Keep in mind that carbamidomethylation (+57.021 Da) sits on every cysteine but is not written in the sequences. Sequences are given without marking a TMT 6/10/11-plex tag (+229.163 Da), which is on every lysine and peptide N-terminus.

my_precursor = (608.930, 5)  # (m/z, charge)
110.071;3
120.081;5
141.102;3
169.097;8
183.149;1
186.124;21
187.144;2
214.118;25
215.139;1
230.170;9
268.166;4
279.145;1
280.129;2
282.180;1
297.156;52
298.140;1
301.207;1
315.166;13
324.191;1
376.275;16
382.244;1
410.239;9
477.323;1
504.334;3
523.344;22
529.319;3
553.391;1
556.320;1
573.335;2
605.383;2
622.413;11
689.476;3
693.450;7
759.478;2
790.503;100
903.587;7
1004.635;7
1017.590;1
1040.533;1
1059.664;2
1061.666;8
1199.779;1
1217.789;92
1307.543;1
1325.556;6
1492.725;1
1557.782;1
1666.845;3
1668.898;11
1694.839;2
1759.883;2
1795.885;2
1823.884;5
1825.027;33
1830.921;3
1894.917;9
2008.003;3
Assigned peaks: 110.071 is immonium H | 120.081 is immonium F | 230.170 is whole tag | 376.275 is y1 | 504.334 is y2 | 605.383 is y3 | 759.478 is b3 | 1557.782 is b10 | 1666.845 is a11 | 1694.839 is b11 | 1759.883 is b12-CH4SO | 1795.885 is a12 | 1823.884 is b12 | 1830.921 is b13-CH4SO | 1894.917 is b13 | 2008.003 is b14
Peptide call: KGDTFSCM(ox)VGHEALPLAFTQK
Probability: 90%
Also possible: none close
Modified residues: oxidation on M8
Calculated mass: 3039.6130 Da
Matched intensity: 13%
Bonds covered: 9 of 20

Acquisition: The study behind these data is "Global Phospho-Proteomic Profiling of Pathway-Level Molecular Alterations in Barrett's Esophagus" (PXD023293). The sample was taken from Homo sapiens. The digesting enzyme was trypsin. For these measurements the instrument was Q Exactive HF-X. The software merged each recognised isotope cluster into one peak at charge 1.